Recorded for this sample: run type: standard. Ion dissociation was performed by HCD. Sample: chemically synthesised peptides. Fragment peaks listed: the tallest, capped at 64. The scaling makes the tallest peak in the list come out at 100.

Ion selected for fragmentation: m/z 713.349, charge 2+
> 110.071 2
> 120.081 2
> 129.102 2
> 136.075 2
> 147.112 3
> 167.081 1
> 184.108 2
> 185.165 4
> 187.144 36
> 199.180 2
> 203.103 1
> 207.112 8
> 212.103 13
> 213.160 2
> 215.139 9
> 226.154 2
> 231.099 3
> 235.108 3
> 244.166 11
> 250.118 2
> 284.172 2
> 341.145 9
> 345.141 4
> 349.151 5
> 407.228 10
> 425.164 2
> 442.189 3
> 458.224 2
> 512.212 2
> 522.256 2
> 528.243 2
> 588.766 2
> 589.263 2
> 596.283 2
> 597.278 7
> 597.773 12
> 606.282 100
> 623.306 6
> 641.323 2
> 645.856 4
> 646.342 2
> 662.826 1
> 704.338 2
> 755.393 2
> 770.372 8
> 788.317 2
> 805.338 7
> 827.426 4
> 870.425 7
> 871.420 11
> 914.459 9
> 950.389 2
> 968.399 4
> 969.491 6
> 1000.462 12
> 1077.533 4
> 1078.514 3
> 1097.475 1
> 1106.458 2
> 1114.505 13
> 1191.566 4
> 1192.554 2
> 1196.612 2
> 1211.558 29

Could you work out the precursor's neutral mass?
1424.683 Da, from (m/z − 1.00728) × 2.

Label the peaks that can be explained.
- y1 +K, 147.112
- y2 +P, 244.166
- y3 +Y, 407.228
- y4 +D, 522.256
- y5 +T, 623.306
- y6 +F, 770.372
- y7 +T, 871.420
- y8 +E, 1000.462
- y9 +N, 1114.505
- y10 +P, 1211.558
- y10^2+, 606.282
- y11^2+ +L, 662.826
- b2 +TL, 215.139
- y1-H2O, 129.102
- y2-H2O, 226.154
- y9-NH3, 1097.475
- y10-H2O^2+, 597.278
- y10-NH3^2+, 597.773
- a2, 187.144
- precursor-H2O^2+, 704.338
- internal PN-CO, 184.108
- internal ET-CO, 203.103
- internal PN, 212.103
- internal ET, 231.099
- internal PNE, 341.145
- internal NET, 345.141
- internal PNETF, 589.263
- imm. F, 120.081
- imm. Y, 136.075

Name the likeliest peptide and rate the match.
TLPNETFTDYPK 99%

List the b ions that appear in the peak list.
b2.

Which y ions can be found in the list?
y1, y2, y3, y4, y5, y6, y7, y8, y9, y10 and y11.

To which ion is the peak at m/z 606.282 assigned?
Ion y10^2+ is the peak at m/z 606.282: the last 10 residues (PNETFTDYPK), charge 2+.